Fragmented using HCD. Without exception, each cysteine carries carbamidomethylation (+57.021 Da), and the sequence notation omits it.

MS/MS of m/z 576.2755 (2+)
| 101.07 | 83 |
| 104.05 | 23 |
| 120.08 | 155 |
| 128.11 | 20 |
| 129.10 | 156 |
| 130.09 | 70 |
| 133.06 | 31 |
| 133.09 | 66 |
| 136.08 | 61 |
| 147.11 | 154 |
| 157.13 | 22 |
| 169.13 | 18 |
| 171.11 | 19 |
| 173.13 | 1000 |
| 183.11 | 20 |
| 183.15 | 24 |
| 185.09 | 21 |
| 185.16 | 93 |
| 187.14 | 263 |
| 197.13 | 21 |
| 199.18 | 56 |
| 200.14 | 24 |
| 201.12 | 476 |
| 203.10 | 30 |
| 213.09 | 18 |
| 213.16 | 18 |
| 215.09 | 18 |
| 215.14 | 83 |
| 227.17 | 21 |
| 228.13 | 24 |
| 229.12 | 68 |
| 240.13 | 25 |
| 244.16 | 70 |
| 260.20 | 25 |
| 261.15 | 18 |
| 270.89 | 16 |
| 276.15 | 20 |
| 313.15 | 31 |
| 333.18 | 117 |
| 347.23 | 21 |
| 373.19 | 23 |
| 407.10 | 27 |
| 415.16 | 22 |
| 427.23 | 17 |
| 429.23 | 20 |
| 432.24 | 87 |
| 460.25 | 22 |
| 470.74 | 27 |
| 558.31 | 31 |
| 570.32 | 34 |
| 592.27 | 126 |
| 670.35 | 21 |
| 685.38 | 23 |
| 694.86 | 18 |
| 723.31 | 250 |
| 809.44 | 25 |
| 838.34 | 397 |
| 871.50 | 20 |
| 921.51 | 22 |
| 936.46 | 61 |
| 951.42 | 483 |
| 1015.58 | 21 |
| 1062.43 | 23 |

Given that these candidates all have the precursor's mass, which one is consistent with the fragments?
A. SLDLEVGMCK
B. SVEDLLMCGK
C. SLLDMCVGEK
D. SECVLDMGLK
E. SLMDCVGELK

Answer: C, SLLDMCVGEK. Match counts for b and y ions: 5 for A, 1 for B, 10 for C, 2 for D and 4 for E.

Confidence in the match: 99%
Explained peaks: 147.11: y1; 276.15: y2; 333.18: y3; 432.24: y4; 592.27: y5; 723.31: y6; 838.34: y7; 951.42: y8; 201.12: b2; 429.23: b4; 129.10: y1-H2O; 130.09: y1-NH3; 183.11: b2-H2O; 173.13: a2; 199.18: int LL-CO; 227.17: int LL; 229.12: int LD; 407.10: int DMC; 104.05: imm. M